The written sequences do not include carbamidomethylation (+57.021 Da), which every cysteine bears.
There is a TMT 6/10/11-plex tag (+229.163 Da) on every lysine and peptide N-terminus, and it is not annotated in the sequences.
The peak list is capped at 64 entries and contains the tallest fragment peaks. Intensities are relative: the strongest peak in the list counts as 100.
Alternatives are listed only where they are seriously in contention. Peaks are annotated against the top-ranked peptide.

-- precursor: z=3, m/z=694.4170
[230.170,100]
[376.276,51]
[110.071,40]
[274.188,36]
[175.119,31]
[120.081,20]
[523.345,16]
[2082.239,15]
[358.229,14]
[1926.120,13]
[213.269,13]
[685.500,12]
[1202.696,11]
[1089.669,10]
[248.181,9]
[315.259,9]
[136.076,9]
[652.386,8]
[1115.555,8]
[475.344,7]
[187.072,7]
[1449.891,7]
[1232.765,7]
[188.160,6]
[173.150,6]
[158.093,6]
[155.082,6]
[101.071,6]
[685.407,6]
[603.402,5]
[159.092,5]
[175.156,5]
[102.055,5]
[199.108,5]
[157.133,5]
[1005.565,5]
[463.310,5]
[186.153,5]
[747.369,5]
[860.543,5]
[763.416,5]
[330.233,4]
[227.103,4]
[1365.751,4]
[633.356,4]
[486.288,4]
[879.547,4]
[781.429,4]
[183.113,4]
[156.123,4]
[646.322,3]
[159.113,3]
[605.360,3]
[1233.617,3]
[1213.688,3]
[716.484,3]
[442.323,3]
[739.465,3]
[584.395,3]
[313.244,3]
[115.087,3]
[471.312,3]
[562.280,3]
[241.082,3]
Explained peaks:
ion	m/z
y1 +K	376.276
y2 +V	475.344
y3 +Q	603.402
y4 +L	716.484
y5 +Y	879.547
b1 +Q	358.229
b3 +AG	486.288
b4 +F	633.356
b7 +PKD	1202.696
b8 +Y	1365.751
a1	330.233
a4	605.360
immonium Q	101.071
immonium F	120.081
immonium Y	136.076
tag ion	230.170
Putative peptide: QAGFPKDYLQVK
Assignment confidence: confident, 99%
PTMs: only the fixed ones
Bonds covered: 8 of 11
Stretches of unproven order: A2-G3, P5-D7

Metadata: Sampled organism(s): Homo sapiens. For digestion, trypsin was used. Which instrument? Q Exactive HF-X. Peaks come from MaxQuant's processed lists, in which most multiply charged fragments are given as 1+.